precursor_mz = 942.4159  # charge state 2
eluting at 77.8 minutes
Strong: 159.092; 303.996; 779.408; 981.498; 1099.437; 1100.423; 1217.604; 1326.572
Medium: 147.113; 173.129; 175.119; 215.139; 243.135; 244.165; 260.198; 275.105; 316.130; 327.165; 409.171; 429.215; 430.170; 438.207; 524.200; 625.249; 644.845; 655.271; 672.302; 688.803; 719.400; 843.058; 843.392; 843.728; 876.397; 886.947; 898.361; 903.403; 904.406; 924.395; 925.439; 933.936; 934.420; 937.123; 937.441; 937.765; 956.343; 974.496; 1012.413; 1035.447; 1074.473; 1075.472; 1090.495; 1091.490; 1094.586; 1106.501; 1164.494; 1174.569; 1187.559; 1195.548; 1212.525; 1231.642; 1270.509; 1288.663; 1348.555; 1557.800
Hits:
  IEWENLSNC(cam)LTDM(ox)DK 99%
Formula: C78H122N20O30S2 | Precursor error: +5.1 ppm | Backbone bonds with an ion: 11 of 14 | Protein's organism: Bos taurus | Measured neutral mass: 1882.817 Da | Residues the ladder does not order: I1-E2, C9-L10, M13-D14
Peak labels:
- 147.113: y1+
- 159.092: imm(W)
- 215.139: a2+
- 243.135: b2+
- 409.171: y3+
- 429.215: b3+
- 430.170: internal WEN
- 524.200: y4+
- 625.249: y5+
- 655.271: b5-NH3+
- 672.302: b5+
- 898.361: y7+
- 1012.413: y8+
- 1035.447: y9-CH4SO+
- 1099.437: y9+
- 1212.525: y10+
- 1326.572: y11+

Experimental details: Sampled organism(s): Bos taurus. Recorded for this sample: material: testes parenchyma. Protease used: trypsin. Fragment spectra were generated by HCD and measured on Q Exactive.